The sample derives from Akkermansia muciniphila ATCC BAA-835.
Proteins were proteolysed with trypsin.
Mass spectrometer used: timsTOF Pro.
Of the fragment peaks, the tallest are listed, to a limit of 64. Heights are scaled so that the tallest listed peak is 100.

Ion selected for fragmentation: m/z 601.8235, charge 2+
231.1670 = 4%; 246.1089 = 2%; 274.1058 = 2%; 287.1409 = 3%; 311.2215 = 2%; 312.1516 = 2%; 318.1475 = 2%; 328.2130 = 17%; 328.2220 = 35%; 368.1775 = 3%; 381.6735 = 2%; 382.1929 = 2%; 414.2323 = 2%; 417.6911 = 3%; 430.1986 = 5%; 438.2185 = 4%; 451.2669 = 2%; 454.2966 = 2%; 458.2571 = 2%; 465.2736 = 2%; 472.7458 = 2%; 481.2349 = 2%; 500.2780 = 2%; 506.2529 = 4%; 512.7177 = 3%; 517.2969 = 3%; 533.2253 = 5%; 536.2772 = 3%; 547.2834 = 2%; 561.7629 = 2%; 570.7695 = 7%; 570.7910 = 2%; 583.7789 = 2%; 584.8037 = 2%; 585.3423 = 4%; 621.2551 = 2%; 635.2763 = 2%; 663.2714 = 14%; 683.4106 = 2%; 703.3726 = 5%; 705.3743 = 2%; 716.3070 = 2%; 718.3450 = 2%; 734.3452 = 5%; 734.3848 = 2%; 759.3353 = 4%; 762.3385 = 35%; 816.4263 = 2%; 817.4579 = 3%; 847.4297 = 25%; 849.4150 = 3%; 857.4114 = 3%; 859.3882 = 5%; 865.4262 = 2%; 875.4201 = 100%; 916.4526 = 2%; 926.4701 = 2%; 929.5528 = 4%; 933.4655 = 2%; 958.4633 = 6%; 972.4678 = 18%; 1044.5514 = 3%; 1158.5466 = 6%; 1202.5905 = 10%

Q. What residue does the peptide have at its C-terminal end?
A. L/I, leucine or isoleucine.

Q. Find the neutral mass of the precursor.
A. M = (m/z − 1.00728) × 2 = 1201.632 Da.

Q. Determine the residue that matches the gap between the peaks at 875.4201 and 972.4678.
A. Observed difference: 97.0477. Matching residue: proline (P). Residue mass: 97.0528.

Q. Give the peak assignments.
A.
231.1670: y2
328.2220: y3
381.6735: b6^2+
438.2185: b7^2+
536.2772: b9^2+
635.2763: a5
663.2714: b5
734.3452: a6
762.3385: b6
847.4297: a7
857.4114: b7-H2O
875.4201: b7
972.4678: b8

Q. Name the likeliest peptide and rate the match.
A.
#1 FDRDEVIPVI, probability 0.99